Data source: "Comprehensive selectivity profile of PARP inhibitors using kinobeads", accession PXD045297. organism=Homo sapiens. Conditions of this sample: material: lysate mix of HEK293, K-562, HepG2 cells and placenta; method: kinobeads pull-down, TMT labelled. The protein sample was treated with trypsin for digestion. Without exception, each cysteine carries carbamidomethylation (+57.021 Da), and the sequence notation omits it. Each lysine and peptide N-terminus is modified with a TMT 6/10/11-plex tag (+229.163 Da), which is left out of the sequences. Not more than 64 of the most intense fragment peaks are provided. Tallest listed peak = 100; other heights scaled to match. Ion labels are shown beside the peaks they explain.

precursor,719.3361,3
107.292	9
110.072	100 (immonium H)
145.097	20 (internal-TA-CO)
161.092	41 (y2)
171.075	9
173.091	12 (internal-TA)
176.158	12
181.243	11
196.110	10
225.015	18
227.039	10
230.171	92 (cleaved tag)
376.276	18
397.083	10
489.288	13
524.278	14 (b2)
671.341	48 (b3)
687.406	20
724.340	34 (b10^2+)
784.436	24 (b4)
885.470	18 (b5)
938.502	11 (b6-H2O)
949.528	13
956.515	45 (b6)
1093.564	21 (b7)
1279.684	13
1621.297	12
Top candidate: MYFLTAHHCGMGTASTAA, probability 0.90
Modifications: only the fixed ones
Molecular formula: C90[13C]4H143N24[15N]O27S3
Calculated monoisotopic mass: 2154.9852 Da
Cleavages seen: 8 of 17
Protein: Protease 1 (P15636)
Position in protein: 255-272
Specificity: one end was not made by the enzyme
Order not fixed by the main ion series: M1-Y2, H8-G10, M11-T16